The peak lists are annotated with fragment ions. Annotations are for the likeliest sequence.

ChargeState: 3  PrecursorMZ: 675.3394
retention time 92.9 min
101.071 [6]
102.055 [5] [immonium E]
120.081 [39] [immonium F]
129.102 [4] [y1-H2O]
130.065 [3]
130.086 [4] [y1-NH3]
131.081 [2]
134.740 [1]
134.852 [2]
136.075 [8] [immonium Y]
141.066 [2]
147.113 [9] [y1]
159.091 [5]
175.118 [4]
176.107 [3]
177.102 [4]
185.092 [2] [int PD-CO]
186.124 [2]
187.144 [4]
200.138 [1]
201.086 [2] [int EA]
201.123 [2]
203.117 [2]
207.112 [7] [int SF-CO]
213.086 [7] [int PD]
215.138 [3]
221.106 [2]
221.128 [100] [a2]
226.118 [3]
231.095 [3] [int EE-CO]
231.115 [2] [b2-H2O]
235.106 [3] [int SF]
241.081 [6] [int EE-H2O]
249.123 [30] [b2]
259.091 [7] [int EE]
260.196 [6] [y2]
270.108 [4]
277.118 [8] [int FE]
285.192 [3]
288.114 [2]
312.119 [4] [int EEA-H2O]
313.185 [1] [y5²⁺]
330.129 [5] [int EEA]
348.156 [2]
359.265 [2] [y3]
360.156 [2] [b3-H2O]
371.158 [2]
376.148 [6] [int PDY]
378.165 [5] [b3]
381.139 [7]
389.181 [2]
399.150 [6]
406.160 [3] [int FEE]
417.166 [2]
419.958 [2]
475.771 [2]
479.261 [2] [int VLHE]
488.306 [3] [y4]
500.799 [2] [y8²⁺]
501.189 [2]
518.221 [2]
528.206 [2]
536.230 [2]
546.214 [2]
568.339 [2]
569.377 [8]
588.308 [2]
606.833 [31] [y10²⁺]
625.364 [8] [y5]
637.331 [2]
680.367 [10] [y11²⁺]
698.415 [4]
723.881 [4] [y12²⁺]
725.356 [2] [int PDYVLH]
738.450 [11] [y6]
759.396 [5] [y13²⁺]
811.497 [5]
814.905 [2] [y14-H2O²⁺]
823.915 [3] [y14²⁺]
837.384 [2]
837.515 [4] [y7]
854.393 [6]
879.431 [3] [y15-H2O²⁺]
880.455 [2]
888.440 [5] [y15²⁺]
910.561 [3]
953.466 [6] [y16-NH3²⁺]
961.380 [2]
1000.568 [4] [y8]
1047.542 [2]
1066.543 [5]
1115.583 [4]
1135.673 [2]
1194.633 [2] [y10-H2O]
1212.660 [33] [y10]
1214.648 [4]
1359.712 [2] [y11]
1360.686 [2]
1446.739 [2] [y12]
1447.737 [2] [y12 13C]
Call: TFEEASFPDYVLHEVLK (confident, 99%)
PTMs: none; Precursor mass error: +1.2 ppm; Matched intensity: 74%; Bond coverage: 14 of 16; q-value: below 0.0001; Observed mass: 2022.996 Da
Further peaks fit a co-eluting peptide: TLWEMQTPQVIEPALLR (3+), giving y1 175.118, b2 215.138, y5 569.377, y6 698.415, y7 811.497, y10 1135.673

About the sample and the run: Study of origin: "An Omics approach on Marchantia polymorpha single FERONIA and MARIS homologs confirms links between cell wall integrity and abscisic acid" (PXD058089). The biological material was derived from Marchantia polymorpha. Recorded for this sample: run type: fraction series; material: thallus with rhizoids; pooled conditions: Tak-1, Tak-2, Mpfer-1, Mpmri-1; extract: strong cation exchange fractionation; fraction: SCX fraction 8. The protease here was trypsin. The mass spectrometer used was Q Exactive Plus, with HCD as the fragmentation method.